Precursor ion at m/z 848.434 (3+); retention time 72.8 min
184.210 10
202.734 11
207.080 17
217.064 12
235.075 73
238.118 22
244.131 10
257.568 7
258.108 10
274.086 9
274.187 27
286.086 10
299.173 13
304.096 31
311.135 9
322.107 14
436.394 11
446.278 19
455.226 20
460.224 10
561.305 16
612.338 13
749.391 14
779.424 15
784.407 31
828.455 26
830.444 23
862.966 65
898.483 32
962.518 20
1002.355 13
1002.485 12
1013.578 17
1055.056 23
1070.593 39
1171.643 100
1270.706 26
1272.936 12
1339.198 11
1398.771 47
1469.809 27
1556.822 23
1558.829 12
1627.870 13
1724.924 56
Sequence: M(+15.99)SSLGQGAAPASAGAVTGGKPREEGLK
Estimated probability: 99%
Alternatives: none
Modifications: oxidation on M1
Chemical formula: C105H179N33O38S
Explained intensity: 68%
Cleavages seen: 15 of 26
Protein match: Cytochrome b6-f complex iron-sulfur subunit (petC, Q9F722)
Protein positions: 13-39
Organism: Chlorobaculum tepidum
Measured neutral mass: 2542.280 Da
Order not fixed by the main ion series: M1-S2, G5-Q6, G7-A8, G14-A15, G19-K20, P21-K27
What each peak is:
ion	m/z
y7	828.455
y9 +GK	1013.578
y10 +G	1070.593
y11 +T	1171.643
y12 +V	1270.706
y14 +GA	1398.771
y15 +A	1469.809
y16 +S	1556.822
y17 +A	1627.870
y18 +P	1724.924
y18++	862.966
y19++ +A	898.483
y21++ +GA	962.518
y23++ +GQ	1055.056
b2 +M(+15.99)S	235.075
b3 +S	322.107
b2-H2O	217.064
b3-CH4SO	258.108
b3-H2O	304.096
a2	207.080
int. LGQ	299.173
int. PASAGA	455.226

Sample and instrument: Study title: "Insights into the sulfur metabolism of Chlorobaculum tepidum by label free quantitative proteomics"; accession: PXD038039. Species sampled: Chlorobaculum tepidum TLS. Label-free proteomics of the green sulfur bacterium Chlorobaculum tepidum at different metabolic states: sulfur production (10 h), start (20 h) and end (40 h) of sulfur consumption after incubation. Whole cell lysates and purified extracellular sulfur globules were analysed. Conditions of this sample: material: whole cell lysate; time: 40 hours post incubation. Peptides were generated by digestion with trypsin. Fragmentation: HCD.